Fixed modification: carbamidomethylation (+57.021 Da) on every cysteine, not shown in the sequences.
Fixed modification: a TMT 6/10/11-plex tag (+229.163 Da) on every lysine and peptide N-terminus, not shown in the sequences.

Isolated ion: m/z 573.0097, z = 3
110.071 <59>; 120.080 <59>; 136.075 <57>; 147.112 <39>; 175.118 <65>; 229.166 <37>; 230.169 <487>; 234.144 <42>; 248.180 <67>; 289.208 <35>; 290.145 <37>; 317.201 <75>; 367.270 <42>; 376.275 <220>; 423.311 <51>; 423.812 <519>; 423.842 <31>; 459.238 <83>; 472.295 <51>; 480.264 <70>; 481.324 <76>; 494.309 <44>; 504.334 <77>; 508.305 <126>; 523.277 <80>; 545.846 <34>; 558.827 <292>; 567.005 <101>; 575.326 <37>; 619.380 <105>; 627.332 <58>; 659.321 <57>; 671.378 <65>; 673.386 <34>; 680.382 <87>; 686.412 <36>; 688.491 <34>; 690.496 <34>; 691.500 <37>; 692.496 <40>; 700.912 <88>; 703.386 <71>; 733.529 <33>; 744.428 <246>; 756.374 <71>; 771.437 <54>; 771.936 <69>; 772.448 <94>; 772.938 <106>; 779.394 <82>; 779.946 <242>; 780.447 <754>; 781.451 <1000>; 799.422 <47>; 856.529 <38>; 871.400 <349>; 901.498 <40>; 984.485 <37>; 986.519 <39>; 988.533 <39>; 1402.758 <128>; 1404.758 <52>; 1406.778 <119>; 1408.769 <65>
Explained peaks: 376.28 -> y1 +K, 733.53 -> y2 +K, 367.27 -> y2++, 423.81 -> y3++ +L, 481.32 -> y4++ +D, 545.85 -> y5++ +E, 619.38 -> y6++ +F, 700.91 -> y7++ +Y, 317.20 -> b1 +S, 480.26 -> b2 +Y, 627.33 -> b3 +F, 756.37 -> b4 +E, 871.40 -> b5 +D, 984.49 -> b6 +L, 671.38 -> b7++ +K, 289.21 -> a1, 567.01 -> precursor-H2O+++, 120.08 -> immonium F, 136.08 -> immonium Y, 230.17 -> tag ion
Leading candidate: SYFEDLKK [99%]
Modified residues: only the fixed ones | Elemental formula: C72[13C]12H132N13[15N]3O21 | Calculated mass: 1716.0067 Da | Precursor mass error: +0.4 ppm | Matched intensity: 35% | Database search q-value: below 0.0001 | Protein match: Phosphoglucomutase 2 (PGM2, A0ABI7YVM4) | Organism: Felis catus | Measured neutral mass: 1716.007 Da | Residues the ladder does not order: none

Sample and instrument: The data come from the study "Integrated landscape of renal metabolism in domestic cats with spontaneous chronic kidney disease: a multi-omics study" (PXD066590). The biological source of the sample is Felis catus. Recorded for this sample: material: kidney cortex. Digest: trypsin. Acquisition was done on Orbitrap Fusion Lumos.